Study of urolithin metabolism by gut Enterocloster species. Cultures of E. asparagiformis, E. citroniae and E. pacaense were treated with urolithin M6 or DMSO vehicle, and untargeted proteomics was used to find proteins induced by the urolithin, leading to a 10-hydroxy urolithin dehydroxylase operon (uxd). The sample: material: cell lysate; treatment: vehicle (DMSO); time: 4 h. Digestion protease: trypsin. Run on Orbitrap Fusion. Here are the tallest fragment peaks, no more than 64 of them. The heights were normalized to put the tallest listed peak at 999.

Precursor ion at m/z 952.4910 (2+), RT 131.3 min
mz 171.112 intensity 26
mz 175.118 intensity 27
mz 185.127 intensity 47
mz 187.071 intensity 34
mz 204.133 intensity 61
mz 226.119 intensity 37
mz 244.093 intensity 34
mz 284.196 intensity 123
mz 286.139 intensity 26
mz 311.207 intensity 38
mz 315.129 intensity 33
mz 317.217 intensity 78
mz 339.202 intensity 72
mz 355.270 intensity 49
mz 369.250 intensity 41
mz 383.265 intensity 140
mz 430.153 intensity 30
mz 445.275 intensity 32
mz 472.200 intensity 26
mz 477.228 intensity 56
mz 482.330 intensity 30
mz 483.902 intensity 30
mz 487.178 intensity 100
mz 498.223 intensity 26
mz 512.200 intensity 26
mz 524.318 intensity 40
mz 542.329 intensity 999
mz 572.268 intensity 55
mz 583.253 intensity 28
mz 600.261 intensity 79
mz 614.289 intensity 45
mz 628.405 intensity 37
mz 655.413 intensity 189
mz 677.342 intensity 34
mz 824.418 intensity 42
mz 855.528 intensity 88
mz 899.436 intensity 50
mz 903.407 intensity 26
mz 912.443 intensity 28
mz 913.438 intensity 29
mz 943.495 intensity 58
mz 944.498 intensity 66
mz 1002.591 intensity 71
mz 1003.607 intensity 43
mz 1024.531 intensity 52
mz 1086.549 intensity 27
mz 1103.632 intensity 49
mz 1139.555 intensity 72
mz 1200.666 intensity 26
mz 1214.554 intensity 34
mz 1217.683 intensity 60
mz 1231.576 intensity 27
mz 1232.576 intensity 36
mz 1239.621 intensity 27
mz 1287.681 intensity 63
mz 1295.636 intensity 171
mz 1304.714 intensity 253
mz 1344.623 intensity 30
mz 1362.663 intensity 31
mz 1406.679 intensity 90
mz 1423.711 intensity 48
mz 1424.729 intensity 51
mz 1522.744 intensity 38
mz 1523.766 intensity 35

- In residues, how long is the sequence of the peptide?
  19 residues in total.

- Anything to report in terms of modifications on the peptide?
  No, none to report.

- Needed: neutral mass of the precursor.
  Result 1902.967 Da; calc: (m/z − 1.00728) × 2.

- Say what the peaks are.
  int GI (171.112) | b2 (187.071) | y2 (204.133) | int PGA (226.119) | int QD (244.093) | int DGI (286.139) | b3 (315.129) | y3 (317.217) | int IPGA (339.202) | b4 (430.153) | y5 (445.275) | b5 (487.178) | y6 (542.329) | a6 (572.268) | b6 (600.261) | y7 (655.413) | y9 (855.528) | y10 (1002.591) | y11 (1103.632) | y12-NH3 (1200.666) | y12 (1217.683) | y13-NH3 (1287.681) | y13 (1304.714) | b13 (1362.663)

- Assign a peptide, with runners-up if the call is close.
  DAQDGISNTFSIIPGALGK
Estimated confidence: 99%
Probable second peptide in the scan: LAVVVQGVDSLFTVDTNK, 2+, precursor 953.02. Ions: b2 (185.127) | b3 (284.196) | b4 (383.265) | y4 (477.228) | b5 (482.330) | y6 (677.342) | y7 (824.418) | y9 (1024.531) | y10 (1139.555) | y12 (1295.636)